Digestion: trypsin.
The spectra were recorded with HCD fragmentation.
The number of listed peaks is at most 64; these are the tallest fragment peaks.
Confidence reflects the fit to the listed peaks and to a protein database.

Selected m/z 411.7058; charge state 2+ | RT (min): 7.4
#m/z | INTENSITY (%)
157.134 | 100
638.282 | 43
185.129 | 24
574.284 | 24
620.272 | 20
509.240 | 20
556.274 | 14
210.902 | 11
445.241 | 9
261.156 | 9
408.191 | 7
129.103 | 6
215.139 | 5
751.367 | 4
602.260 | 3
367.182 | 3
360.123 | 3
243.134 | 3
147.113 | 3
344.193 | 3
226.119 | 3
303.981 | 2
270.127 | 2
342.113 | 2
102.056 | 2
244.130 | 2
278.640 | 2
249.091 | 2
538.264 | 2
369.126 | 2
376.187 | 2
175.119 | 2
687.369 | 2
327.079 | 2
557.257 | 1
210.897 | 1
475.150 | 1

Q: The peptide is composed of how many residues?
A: 7 residues.

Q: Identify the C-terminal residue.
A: The residue is lysine (K).

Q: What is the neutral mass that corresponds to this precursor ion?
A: Taking the proton mass 1.00728 off the m/z and then multiplying by 2 gives 821.397 Da.

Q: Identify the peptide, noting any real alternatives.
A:
1. ALETM(ox)NK [99%]

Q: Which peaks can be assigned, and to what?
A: Imm-E 102.06 | y1-18 129.10 | y1 147.11 | a2 157.13 | b2 185.13 | int(LE-28) 215.14 | int(LE) 243.13 | y2-17 244.13 | int(TM(ox)) 249.09 | y2 261.16 | y3-64 344.19 | y6-18(2+) 367.18 | y6(2+) 376.19 | y3 408.19 | y4-64 445.24 | y4 509.24 | y5-64 574.28 | y5-18 620.27 | y5 638.28 | y6-64 687.37 | y6 751.37

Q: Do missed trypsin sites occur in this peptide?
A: Zero.